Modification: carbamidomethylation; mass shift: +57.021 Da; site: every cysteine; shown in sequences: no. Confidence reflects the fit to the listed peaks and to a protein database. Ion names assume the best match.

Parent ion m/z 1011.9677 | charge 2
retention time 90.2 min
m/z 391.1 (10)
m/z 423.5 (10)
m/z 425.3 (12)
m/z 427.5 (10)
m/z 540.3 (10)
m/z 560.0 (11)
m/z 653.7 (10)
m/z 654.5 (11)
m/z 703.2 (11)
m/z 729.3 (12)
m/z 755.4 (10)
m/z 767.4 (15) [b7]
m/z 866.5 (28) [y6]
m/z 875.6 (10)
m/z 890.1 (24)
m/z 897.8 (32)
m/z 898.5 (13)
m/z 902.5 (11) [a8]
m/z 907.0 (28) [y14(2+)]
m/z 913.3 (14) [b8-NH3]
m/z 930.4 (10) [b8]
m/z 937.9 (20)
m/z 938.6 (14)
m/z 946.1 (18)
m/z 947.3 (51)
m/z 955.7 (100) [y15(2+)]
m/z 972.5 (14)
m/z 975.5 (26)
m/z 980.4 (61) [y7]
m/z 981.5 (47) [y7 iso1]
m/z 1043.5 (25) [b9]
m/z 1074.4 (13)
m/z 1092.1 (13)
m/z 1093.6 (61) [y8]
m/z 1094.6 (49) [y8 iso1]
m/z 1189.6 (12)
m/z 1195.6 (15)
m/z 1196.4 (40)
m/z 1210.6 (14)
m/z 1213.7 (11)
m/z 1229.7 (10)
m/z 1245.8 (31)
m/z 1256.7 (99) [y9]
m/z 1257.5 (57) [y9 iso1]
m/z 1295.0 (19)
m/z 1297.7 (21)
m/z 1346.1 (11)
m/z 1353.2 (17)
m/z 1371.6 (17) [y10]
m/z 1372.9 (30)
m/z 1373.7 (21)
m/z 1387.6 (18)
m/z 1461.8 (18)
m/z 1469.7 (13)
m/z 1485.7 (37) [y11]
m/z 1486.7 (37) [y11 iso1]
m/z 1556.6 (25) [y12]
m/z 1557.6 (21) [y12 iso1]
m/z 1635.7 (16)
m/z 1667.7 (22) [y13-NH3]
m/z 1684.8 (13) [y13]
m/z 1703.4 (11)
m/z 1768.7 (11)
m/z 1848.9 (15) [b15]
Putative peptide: LPQQANDYLNS[+27.9949]FNWER, probability 70%; something unlisted, probability 30%

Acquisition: The biological source of the sample is Homo sapiens. Plasma immunodepleted of 14 abundant proteins (MARS-14), acetone precipitated, S-Trap trypsin digestion; nanoLC (125 min gradient, C18) on Orbitrap Elite, label-free quantification with MaxQuant. The sample: material: blood plasma, immunodepleted of 14 abundant proteins. Proteolysis: trypsin. Fragment spectra were generated by CID and measured on LTQ Orbitrap Elite. Expect fragment mass errors of up to 0.5 m/z.